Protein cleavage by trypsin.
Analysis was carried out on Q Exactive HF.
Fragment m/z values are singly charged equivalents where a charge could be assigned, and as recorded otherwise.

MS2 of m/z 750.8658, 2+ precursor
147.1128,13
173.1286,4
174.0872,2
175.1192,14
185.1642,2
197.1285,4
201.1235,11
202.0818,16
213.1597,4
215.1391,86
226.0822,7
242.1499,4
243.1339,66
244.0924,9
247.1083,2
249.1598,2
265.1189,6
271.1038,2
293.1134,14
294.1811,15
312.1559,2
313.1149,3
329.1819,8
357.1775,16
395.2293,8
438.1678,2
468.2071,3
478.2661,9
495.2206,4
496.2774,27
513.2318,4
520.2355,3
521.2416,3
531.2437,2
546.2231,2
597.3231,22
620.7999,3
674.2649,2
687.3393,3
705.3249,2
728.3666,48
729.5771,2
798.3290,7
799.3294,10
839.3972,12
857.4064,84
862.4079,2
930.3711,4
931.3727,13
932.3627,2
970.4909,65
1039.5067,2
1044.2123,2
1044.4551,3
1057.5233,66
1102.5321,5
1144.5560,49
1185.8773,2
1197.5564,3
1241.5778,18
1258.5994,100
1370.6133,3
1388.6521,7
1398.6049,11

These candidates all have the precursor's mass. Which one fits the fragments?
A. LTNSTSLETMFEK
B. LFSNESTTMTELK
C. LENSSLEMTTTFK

Answer: C

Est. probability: 0.99
What each peak is:
147.1128  y(1)
173.1286  int SL-CO
174.0872  int NS-CO
201.1235  int SL
202.0818  int NS
215.1391  a(2)
226.0822  int EN-H2O
243.1339  b(2)
244.0924  int EN
294.1811  y(2)
329.1819  a(3)
357.1775  b(3)
395.2293  y(3)
478.2661  y(4)-H2O
496.2774  y(4)
513.2318  b(5)-H2O
531.2437  b(5)
597.3231  y(5)
620.7999  y(11)-H2O^2+
728.3666  y(6)
839.3972  y(7)-H2O
857.4064  y(7)
970.4909  y(8)
1039.5067  y(9)-H2O
1057.5233  y(9)
1144.5560  y(10)
1241.5778  y(11)-NH3
1258.5994  y(11)
1370.6133  y(12)-NH3